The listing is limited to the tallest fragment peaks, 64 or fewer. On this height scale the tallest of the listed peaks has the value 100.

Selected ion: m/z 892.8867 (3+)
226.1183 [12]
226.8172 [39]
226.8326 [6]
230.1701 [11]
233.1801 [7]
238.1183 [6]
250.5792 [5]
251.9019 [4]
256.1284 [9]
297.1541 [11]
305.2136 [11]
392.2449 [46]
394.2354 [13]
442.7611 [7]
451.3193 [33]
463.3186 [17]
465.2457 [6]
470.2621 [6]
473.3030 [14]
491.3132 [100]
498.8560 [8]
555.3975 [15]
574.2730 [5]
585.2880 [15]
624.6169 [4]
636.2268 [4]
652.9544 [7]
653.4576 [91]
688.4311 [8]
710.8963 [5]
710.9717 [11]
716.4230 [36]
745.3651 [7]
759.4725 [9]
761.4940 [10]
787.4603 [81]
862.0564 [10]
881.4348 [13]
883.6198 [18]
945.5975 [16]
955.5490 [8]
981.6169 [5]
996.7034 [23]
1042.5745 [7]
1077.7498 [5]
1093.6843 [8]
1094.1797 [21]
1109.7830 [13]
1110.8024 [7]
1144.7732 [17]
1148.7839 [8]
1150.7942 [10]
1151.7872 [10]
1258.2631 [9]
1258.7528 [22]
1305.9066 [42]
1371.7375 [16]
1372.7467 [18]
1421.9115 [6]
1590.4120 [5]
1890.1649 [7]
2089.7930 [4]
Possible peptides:
  (+304.21)-SVPQAPASLTDPVILK(+304.21)K(+304.21) - almost certain, 99%
Mods: a TMTpro tag on the N-terminus, a TMTpro tag on K16 and a TMTpro tag on K17; Precursor mass error: -0.9 ppm; Share of listed intensity explained: 70%; Backbone bonds with an ion: 13 of 16; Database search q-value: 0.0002; Order taken from the database: P3-Q4, P6-A7, P12-V13
Marked peaks: 491.3132 = b2 | 653.4576 = y6++ | 787.4603 = b5 | 392.2449 = b1 | 1305.9066 = y6 | 716.4230 = b4 | 451.3193 = y1 | 996.7034 = y3 | 1372.7467 = b11 M+1 | 883.6198 = y2 | 463.3186 = a2 | 945.5975 = y12++ | 1371.7375 = b11 | 585.2880 = PASLTD internal | 555.3975 = y4++ | 473.3030 = b2-H2O | 1109.7830 = y4 | 226.1183 = PQ internal | 297.1541 = PQA internal | 710.9717 = y7++ | 305.2136 = intact tag | 761.4940 = y8++ | 256.1284 = PAS internal | 955.5490 = b7 | 498.8560 = y3++ | 688.4311 = a4 | 1042.5745 = b8 | 238.1183 = PAS-H2O internal | 465.2457 = PQAPA internal | 470.2621 = PASLT internal

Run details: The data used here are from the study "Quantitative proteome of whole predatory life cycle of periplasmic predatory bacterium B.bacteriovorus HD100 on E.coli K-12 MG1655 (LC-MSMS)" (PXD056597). Biological source: Bdellovibrio bacteriovorus HD100. Sample details: strain: HD100 and K-12 MG1655; material: cell pellet; genotype: wild type; medium: Ca/HEPES buffer. Digest: trypsin. Acquisition instrument: Orbitrap Fusion Lumos.